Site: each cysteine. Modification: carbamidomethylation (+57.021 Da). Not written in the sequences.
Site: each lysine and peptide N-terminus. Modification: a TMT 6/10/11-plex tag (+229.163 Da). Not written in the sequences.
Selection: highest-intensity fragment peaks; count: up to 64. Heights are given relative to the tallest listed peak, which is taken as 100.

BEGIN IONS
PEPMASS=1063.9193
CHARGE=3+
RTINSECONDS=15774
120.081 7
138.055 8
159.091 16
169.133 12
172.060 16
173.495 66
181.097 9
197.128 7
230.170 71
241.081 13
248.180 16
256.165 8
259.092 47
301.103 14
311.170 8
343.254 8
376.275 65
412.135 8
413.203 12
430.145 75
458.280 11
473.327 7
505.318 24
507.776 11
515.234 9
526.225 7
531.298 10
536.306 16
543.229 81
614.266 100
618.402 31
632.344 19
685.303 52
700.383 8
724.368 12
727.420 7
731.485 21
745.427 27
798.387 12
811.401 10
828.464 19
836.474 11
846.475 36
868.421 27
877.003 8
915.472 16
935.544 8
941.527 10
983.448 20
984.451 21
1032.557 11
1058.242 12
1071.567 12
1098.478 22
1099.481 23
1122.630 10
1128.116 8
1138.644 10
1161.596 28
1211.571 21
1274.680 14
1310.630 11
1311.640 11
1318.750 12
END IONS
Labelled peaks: 376.28 y1 +K, 505.32 y2 +E, 618.40 y3 +L, 836.47 y5 +SM, 935.54 y6 +V, 343.25 b1 +I, 458.28 b2 +D, 700.38 b4 +NQ, 915.47 b6 +SQ, 877.00 b12^2+, 941.53 b13^2+ +E, 1071.57 b15^2+ +ME, 1128.12 b16^2+ +I, 1058.24 parent-NH3^3+, 230.17 whole tag
Assignment: IDNQSQPLGNKVEMEIVSMLEK
Confidence: secure, 99%
Molecular formula: C130[13C]12H240N31[15N]3O43S2
Error: -1.0 ppm
Intensity explained: 23%
Bonds covered: 12 of 21
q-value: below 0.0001
Another precursor seems to contribute: DSVTITWEIPTVDGGAPVNNYIIEK (3+, m/z 1063.91): 531.30 b3, 632.34 b4, 731.49 y4, 745.43 b5, 846.48 b6, 1032.56 b7, 1122.63 y7, 1161.60 b8, 1274.68 b9, 1318.75 y9

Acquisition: The biological material was derived from Sus scrofa domesticus. The study asks how low cumulative doses of doxorubicin affect the myocardium of pigs with pre-existing left ventricular pressure overload from aortic banding. Sixteen pigs were split into control, doxorubicin, banding and banding plus doxorubicin groups, and the heart tissue was analysed by TMT10plex quantitative proteomics, with groups mixed within each multiplex run. Digestion: trypsin. Fragmentation by HCD; spectra measured on Orbitrap Fusion.